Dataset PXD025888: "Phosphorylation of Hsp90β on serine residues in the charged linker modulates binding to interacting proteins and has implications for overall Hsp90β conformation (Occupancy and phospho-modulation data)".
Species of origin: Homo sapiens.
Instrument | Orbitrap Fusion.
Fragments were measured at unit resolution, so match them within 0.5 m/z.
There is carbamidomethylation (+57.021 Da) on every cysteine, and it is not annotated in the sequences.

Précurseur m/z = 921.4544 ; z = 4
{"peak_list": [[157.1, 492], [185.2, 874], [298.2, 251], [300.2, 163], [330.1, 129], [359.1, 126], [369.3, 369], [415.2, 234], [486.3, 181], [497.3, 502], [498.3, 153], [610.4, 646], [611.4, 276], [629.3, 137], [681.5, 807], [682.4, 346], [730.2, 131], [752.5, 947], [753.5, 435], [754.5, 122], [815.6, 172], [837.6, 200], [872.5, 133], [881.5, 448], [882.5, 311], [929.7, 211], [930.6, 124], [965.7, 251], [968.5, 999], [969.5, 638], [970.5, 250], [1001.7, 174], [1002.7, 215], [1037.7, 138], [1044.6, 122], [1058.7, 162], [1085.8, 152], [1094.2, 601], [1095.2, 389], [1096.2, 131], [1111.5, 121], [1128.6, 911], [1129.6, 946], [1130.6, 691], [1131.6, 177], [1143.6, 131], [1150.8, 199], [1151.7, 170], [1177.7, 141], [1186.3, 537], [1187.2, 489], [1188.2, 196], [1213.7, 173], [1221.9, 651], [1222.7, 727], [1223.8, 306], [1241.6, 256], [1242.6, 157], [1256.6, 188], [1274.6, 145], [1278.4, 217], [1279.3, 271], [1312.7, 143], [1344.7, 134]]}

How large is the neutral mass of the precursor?
3681.788 Da, found by subtracting 1.00728 from the m/z and multiplying the difference by 4.

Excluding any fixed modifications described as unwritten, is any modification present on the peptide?
Yes. To be listed: a heavy SILAC label on R35.

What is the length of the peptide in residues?
Residue count: 35.

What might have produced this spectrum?
- LADDVDLEQVANETHGHVGADLAALCSEAALQAIR[Label:13C(6)15N(4)] | 99%

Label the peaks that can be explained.
157.1 a2, 185.2 y1 or b2, 298.2 y2, 300.2 b3, 369.3 y3, 415.2 b4, 486.3 a5, 497.3 y4, 498.3 y4 M+1, 610.4 y5, 611.4 y5 M+1, 629.3 b6, 681.5 y6, 682.4 y6 M+1, 752.5 y7, 753.5 y7 M+1, 881.5 y8, 882.5 y8 M+1, 968.5 y9, 969.5 y9 M+1, 1085.8 y21++, 1094.2 b21++, 1111.5 y10-NH3, 1128.6 y10, 1129.6 b33+++, 1150.8 b22++, 1186.3 b23++, 1221.9 b24++, 1241.6 y11, 1242.6 y11 M+1, 1278.4 b25++, 1312.7 y12

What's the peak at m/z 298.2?
That peak, m/z 298.2, is y2: the last 2 residues (IR), charge 1+.